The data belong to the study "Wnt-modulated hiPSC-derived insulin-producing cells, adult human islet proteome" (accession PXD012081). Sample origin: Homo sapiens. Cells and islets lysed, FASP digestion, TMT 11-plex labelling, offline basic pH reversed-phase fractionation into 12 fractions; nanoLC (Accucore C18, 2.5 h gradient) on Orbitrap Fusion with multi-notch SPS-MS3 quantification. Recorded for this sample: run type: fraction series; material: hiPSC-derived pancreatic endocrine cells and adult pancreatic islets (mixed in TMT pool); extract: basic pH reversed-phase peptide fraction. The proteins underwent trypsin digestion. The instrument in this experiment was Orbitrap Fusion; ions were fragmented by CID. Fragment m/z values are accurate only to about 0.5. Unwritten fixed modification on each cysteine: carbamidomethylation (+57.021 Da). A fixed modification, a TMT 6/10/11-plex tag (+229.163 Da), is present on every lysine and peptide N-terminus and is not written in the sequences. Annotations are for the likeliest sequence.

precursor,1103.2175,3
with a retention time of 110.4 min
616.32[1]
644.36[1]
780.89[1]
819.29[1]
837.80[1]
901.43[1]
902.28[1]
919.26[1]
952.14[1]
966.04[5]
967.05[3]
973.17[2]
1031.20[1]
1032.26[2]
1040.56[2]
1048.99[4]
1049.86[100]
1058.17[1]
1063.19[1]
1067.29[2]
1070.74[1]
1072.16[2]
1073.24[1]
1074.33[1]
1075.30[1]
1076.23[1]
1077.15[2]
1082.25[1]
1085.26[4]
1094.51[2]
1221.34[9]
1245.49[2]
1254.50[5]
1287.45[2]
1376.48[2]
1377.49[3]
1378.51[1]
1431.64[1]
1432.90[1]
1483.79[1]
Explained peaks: 966.04 b13^2+ | 1245.49 b18^2+
Rank 1: SEPVKEESSELEQPFAQDTSSVGPDR as its M+1 isotope
Confidence in the match: 0.50
Alternatives: other (prob. 0.50)
Neutral mass: 3306.631 Da (M+1 peak)